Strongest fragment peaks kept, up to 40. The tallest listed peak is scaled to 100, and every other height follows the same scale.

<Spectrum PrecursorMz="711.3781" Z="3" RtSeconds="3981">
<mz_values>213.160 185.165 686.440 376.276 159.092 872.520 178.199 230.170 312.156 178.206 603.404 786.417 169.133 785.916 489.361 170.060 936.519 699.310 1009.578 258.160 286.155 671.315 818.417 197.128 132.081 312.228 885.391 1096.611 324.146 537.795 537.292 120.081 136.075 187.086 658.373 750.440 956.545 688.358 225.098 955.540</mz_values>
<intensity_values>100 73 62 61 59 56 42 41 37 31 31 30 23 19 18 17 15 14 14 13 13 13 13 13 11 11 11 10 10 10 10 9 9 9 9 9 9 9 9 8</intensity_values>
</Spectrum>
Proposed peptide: VLVWPVDYSHWM(ox)NIK(tmt)
How sure: high
Mods: oxidation on M12 and a TMT 6/10/11-plex tag on K15 | Theoretical neutral mass: 2131.1128 Da | Bonds covered: 8 of 14 | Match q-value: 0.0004 | Source protein: UDP-glucuronosyltransferase (Ugt2b36, Q3UEP4) | Position in protein: 26-40 | Species: Mus musculus | Measured neutral mass: 2131.112 Da | Residues whose order the peaks leave open: V1-L2, W4-S9
Labelled peaks: 376.276 is y1; 489.361 is y2; 603.404 is y3; 750.440 is y4; 936.519 is y5; 537.292 is y6++; 213.160 is b2; 312.228 is b3; 686.440 is y4-CH4SO; 872.520 is y5-CH4SO; 1009.578 is y6-CH4SO; 1096.611 is y7-CH4SO; 185.165 is a2; 169.133 is int(PV-CO); 197.128 is int(PV); 225.098 is int(SH); 258.160 is int(VW-CO); 286.155 is int(VW); 312.156 is int(PVD); 324.146 is int(HW); 699.310 is int(PVDYSH); 136.075 is immonium Y; 159.092 is immonium W; 230.170 is cleaved tag; 537.795 is y6++ iso1

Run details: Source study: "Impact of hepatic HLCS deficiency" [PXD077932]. Material from Mus musculus was analysed. Experimental condition: run type: fraction series; material: liver; genotype: Hlcs floxed; time: 24 h fasted; tmt mix: eGFP-injected control and iCre-injected Hlcs liver knockout; fraction: 11. Proteolytic enzyme: trypsin. How were the spectra acquired? On Orbitrap Fusion Lumos, using HCD.